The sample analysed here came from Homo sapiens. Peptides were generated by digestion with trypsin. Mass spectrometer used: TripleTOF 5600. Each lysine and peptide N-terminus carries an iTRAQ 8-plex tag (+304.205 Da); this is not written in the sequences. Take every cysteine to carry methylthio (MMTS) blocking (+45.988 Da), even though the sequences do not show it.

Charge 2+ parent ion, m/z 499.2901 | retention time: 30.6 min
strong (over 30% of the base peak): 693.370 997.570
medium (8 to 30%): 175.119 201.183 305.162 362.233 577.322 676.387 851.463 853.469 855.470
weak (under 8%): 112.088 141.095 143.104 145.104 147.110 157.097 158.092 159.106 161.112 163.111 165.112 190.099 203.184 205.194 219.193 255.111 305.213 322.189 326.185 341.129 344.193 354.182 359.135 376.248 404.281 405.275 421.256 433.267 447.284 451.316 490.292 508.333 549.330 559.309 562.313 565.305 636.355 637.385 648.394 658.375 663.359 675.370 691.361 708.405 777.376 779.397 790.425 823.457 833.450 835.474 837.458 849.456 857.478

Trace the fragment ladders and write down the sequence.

Since the precursor at m/z 499.2901 has charge 2+, its neutral mass is 996.566 Da.

y ladder as read from the C-terminus, with water plus a proton (19.018) as the base:
y1 175.119: +156.101 = R
y2 322.189: +147.070 = F
y3 421.256: +99.067 = V
y5 565.305: +144.049 = a mass that would fit G + S
y6 636.355: +71.050 = A
The whole peptide (MH+) lies 361.22 above the last y ion, matching G with the terminal +304.21

Start at 1.007 (a proton) and follow the b series from the N-terminus:
b1 362.233: +361.226 = G with the terminal +304.21
b2 433.267: +71.034 = A
b3 490.292: +57.025 = G
b4 577.322: +87.030 = S
b5 676.387: +99.065 = V
b6 823.457: +147.070 = F
The gap from the last b ion to the whole peptide (MH+, less water) is 156.11, which corresponds to R

Record: peptide GAGSVFR, matched; mass 996.566 Da, calculated.

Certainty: 99%
Fragment assignments:
y1: 175.119
y2: 322.189
y3: 421.256
y5: 565.305
y6: 636.355
b1: 362.233
b2: 433.267
b3: 490.292
b4: 577.322
b5: 676.387
b6: 823.457
y1-NH3: 158.092
y2-NH3: 305.162
b4-H2O: 559.309
b5-H2O: 658.375
a2: 405.275
a4: 549.330
a5: 648.394
prec: 997.570
imm R-NH3: 112.088
intact tag: 305.213